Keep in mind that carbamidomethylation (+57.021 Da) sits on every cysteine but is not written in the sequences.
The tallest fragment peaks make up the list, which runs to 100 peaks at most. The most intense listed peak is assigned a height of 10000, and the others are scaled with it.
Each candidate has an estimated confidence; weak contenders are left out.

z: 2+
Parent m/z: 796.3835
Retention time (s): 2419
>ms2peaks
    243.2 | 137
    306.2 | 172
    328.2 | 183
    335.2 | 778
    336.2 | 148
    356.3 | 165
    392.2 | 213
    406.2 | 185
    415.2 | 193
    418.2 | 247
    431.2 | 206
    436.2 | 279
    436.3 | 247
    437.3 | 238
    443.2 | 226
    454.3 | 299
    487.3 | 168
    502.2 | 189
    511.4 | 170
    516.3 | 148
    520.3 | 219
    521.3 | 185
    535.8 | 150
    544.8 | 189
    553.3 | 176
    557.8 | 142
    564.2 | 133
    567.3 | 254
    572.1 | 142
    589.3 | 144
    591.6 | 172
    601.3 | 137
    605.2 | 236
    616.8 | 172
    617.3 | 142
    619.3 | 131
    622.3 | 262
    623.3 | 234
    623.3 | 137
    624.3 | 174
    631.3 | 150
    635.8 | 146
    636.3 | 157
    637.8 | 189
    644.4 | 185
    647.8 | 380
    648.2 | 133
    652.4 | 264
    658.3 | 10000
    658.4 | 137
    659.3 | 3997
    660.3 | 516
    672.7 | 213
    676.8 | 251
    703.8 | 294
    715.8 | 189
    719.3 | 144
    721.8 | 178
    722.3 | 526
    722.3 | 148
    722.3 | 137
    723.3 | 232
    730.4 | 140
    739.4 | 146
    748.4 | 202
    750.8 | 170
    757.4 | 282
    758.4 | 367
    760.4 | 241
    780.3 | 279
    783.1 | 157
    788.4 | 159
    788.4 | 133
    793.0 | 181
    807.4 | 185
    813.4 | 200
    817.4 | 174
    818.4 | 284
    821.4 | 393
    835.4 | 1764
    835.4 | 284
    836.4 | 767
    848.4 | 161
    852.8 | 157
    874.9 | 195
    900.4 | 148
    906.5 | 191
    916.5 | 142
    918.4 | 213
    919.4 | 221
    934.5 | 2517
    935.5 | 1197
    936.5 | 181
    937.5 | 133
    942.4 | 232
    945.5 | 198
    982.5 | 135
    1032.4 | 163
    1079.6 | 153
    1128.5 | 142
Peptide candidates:
  VSFADSDIVPPASTW [0.90]
Molecular formula: C73H106N16O24
Mass error: -2.6 ppm
Explained intensity: 42%
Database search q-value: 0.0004
From protein: Elongation factor 1-gamma (EEF1G, P26641)
Taxon: Homo sapiens
Stretches of unproven order: V1-D5, S6-D7, P10-W15
What each peak is: 658.3: y6+; 757.4: y7+ +V; 520.3: b5+; 722.3: b7+ +SD; 835.4: b8+ +I; 934.5: b9+ +V; 935.5: b9+ M+1

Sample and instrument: Species of origin: Homo sapiens. The protease here was chymotrypsin. Analysis was carried out on timsTOF Pro 2. Fragment masses are of low resolution, good to about 0.5 m/z.